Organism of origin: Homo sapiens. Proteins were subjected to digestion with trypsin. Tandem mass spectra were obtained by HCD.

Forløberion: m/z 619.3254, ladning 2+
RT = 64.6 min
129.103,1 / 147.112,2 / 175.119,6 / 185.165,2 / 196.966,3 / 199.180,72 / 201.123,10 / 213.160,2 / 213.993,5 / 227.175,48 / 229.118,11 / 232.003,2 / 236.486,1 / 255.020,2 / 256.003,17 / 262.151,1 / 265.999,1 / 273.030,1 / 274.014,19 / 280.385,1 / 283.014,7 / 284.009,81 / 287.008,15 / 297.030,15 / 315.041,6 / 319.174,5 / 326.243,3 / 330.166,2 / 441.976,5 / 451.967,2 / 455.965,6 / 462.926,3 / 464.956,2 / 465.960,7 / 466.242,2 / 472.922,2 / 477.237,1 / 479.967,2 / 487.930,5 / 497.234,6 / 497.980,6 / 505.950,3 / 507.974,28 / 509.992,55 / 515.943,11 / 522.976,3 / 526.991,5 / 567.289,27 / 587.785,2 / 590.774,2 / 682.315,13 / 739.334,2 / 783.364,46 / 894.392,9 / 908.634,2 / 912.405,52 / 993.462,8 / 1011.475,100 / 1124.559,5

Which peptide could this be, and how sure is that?
LIVETDTFGSR
Confidence in the match: firm

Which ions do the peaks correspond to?
y9 at 1011.475, a2 at 199.180, y8 at 912.405, b2 at 227.175, y7 at 783.364, y5 at 567.289, y6 at 682.315, VE internal at 229.118, VE-28 internal at 201.123, y8-18 at 894.392, y9-18 at 993.462, y9-18^2+ at 497.234, y1 at 175.119, y3 at 319.174, y10 at 1124.559, b3 at 326.243, y4 at 466.242, IV-28 internal at 185.165, IV internal at 213.160, VET internal at 330.166, y2 at 262.151